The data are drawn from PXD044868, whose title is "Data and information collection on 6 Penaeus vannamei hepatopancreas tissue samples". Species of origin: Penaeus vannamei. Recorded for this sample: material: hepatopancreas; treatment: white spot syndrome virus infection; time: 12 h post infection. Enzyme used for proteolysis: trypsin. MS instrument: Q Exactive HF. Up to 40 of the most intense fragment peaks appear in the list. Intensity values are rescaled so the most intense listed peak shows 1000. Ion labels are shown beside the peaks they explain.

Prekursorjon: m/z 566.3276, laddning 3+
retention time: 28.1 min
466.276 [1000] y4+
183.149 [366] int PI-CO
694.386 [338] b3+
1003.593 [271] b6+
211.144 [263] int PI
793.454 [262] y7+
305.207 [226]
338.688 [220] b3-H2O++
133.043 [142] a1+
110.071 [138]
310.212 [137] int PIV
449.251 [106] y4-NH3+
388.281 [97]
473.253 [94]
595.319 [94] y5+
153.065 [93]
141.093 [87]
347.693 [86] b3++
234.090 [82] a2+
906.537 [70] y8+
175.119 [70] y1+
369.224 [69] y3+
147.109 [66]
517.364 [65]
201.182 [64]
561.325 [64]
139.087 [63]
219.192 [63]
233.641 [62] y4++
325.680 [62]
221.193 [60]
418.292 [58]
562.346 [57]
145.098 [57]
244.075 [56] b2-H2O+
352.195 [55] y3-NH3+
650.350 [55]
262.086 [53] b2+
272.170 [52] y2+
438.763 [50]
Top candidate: C[Carbamidomethyl]TK[iTRAQ8plex]PIVVEPPPR
Estimated probability: 0.99
Chemical formula: C69[13C]7H129N20[15N]O20S | Calculated monoisotopic mass: 1695.9649 Da | Intensity explained: 72% | Cleavages seen: 10 of 11 | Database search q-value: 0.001 | From protein: Basement membrane-specific heparan sulfate proteoglycan core protein (C7M84_024880, A0A3R7MHL2) | Organism: Penaeus vannamei | Order taken from the database: C1-T2